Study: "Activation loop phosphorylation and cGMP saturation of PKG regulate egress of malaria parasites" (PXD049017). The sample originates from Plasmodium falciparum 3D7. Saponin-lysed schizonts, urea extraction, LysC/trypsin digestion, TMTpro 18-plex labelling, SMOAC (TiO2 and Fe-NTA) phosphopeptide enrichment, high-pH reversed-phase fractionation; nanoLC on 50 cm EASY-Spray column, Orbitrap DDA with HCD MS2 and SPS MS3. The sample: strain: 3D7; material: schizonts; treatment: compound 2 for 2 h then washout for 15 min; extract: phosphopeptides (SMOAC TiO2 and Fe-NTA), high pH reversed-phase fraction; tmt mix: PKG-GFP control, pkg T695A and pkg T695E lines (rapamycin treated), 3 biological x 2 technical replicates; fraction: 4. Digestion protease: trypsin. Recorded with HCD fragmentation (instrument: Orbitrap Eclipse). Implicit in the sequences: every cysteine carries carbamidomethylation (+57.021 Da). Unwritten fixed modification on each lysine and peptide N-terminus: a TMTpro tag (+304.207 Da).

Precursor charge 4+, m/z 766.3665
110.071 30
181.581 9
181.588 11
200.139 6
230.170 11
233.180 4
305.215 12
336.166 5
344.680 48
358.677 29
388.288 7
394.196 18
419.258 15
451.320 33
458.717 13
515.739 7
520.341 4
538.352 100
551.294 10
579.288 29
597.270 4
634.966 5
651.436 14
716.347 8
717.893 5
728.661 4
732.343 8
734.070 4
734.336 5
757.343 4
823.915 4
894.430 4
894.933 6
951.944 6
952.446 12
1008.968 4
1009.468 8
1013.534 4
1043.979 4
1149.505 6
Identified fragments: {"451.320": "y1", "538.352": "y2", "651.436": "y3", "419.258": "b1", "579.288": "b2", "716.347": "b3", "358.677": "b3^2", "394.196": "b4^2", "458.717": "b5^2", "515.739": "b6^2", "597.270": "b7^2", "732.343": "b9^2", "894.430": "b12^2", "951.944": "b13^2", "634.966": "b13^3", "1008.968": "b14^2", "520.341": "y2-H2O", "551.294": "a2", "110.071": "imm. H", "305.215": "whole tag", "894.933": "b12^2 iso1", "952.446": "b13^2 iso1", "1009.468": "b14^2 iso1"}
Putative peptide: NCHAENYNRPLNDNS(ph)NNISK - high
Molecular formula: C111[13C]14H199N36[15N]4O45PS | Matched intensity: 73% | Backbone bonds with an ion: 14 of 19 | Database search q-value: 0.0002 | Protein match: Ubiquitin specific protease, putative (PF3D7_0904600, Q8I3A3) | Position in protein: 231-250 | Protein's organism: Plasmodium falciparum | Neutral mass: 3061.437 Da | Stretches of unproven order: N8-R9, P10-N12, S15-N17